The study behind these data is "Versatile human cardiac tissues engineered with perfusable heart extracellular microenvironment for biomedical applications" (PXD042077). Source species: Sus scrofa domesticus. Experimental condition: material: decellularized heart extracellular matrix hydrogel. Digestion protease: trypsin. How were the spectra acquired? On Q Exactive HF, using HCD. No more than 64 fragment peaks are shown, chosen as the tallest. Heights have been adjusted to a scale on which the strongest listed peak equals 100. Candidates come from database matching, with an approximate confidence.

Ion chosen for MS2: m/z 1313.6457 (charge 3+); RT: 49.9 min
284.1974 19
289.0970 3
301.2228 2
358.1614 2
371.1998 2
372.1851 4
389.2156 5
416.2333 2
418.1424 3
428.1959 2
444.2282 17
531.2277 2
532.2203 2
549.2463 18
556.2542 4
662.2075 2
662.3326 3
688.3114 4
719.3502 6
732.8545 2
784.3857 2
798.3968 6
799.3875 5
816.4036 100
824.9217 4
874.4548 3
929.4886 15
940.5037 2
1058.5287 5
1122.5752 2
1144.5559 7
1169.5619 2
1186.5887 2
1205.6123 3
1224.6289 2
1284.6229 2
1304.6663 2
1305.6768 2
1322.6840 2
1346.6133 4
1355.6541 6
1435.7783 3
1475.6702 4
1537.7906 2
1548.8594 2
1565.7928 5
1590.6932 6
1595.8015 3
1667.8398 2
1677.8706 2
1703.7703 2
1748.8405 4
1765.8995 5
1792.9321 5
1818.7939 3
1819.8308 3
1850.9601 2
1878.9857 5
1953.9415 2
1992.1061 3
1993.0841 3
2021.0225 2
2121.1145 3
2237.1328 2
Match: (cam)-ILC(cam)PGGEGFRPNPITVILEDIDEC(cam)QELPGLC(cam)QGGK (70%)
Measured neutral mass: 3937.915 Da
Fragment assignments: 389.2156 -> y4 | 549.2463 -> y5 | 662.3326 -> y6 | 719.3502 -> y7 | 816.4036 -> y8 | 929.4886 -> y9 | 1058.5287 -> y10 | 1186.5887 -> y11 | 1346.6133 -> y12 | 1475.6702 -> y13 | 1590.6932 -> y14 | 1703.7703 -> y15 | 1818.7939 -> y16 | 284.1974 -> b2 | 444.2282 -> b3 | 1144.5559 -> b10 | 1355.6541 -> b12 | 1565.7928 -> b14 | 1765.8995 -> b16 | 1878.9857 -> b17 | 2121.1145 -> b19 | 372.1851 -> y4-NH3 | 532.2203 -> y5-NH3 | 1169.5619 -> y11-NH3 | 1819.8308 -> y33-NH3++ | 824.9217 -> b15-H2O++ | 874.4548 -> b16-H2O++ | 416.2333 -> a3 | 1537.7906 -> a14 | 289.0970 -> int. C(cam)Q | 358.1614 -> int. LED | 418.1424 -> int. EC(cam)Q | 428.1959 -> int. LC(cam)PG | 531.2277 -> int. C(cam)QEL | 556.2542 -> int. PGLC(cam)Q